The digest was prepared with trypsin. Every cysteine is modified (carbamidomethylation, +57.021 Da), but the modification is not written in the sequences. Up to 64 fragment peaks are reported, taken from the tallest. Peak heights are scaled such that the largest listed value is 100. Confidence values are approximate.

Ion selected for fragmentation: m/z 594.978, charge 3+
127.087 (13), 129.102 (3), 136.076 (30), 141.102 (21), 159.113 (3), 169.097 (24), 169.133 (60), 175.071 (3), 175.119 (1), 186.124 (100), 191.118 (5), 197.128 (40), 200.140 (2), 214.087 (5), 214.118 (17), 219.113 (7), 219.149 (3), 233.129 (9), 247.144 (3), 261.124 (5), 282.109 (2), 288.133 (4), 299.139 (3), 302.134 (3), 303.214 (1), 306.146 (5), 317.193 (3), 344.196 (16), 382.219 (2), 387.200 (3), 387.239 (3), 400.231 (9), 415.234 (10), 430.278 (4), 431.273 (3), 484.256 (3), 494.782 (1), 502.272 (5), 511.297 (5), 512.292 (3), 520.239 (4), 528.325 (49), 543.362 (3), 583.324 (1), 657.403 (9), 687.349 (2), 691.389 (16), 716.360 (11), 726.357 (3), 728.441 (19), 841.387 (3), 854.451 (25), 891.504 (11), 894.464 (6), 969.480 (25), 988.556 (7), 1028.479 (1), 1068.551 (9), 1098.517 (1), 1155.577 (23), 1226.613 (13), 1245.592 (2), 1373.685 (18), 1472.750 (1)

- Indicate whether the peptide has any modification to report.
  None to report.

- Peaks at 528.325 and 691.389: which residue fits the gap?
  A residue mass of 163.063, that of tyrosine (Y), matches the observed gap of 163.064.

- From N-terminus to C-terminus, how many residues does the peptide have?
  15 amino acid residues.

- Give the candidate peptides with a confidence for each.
  NVPVFASVDYYPQRK
Match confidence: 99%

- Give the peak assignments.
  129.102 (y1-H2O) | 136.076 (immonium Y) | 169.133 (internal-VP-CO) | 186.124 (a2) | 191.118 (internal-FA-CO) | 197.128 (internal-VP) | 214.118 (b2) | 219.113 (internal-FA) | 219.149 (internal-VF-CO) | 233.129 (internal-YP-CO) | 247.144 (internal-VF) | 261.124 (internal-YP) | 288.133 (internal-FAS-H2O) | 302.134 (internal-SVD) | 303.214 (y2) | 306.146 (internal-FAS) | 344.196 (internal-PVF) | 382.219 (internal-PQR) | 415.234 (internal-PVFA) | 431.273 (y3) | 511.297 (y4-NH3) | 528.325 (y4) | 687.349 (y11^2+) | 691.389 (y5) | 854.451 (y6) | 969.480 (y7) | 1068.551 (y8) | 1155.577 (y9) | 1226.613 (y10) | 1373.685 (y11) | 1472.750 (y12)
Looks chimeric with: DSPYANLIAAR (2+, m/z 595.81): 175.119 (y1) | 317.193 (y3) | 430.278 (y4) | 543.362 (y5) | 657.403 (y6) | 728.441 (y7) | 891.504 (y8) | 988.556 (y9)